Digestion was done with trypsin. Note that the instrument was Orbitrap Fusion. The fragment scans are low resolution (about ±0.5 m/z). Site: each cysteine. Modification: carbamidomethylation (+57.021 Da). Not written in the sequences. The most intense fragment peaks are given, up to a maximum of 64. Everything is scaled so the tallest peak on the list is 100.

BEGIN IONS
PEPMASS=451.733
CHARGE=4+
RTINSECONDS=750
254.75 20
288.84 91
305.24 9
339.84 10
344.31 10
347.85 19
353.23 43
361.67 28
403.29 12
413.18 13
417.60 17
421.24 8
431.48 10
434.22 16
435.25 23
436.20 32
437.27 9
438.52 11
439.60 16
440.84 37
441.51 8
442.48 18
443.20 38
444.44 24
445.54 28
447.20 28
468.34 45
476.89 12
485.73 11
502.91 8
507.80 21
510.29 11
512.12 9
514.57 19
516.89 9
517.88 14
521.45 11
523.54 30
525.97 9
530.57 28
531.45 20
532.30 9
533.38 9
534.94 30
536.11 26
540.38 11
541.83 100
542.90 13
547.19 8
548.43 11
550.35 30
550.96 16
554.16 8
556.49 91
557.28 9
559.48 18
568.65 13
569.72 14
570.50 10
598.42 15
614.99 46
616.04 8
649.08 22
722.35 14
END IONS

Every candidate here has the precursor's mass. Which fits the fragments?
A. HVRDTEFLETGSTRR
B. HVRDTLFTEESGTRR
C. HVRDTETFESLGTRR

HVRDTLFTEESGTRR, option B. Matches among the b and y ions: 12 for A, 19 for B and 9 for C.

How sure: almost certain, 99%
Marked peaks:
y5 2+: 288.84
y6 2+: 353.23
y8 2+: 468.34
y9 2+: 541.83
y10 2+: 598.42
y11 2+: 649.08
y13 3+: 523.54
y14 3+: 556.49
b6: 722.35
b7 2+: 435.25
b8 2+: 485.73
b9 2+: 550.35
b10 2+: 614.99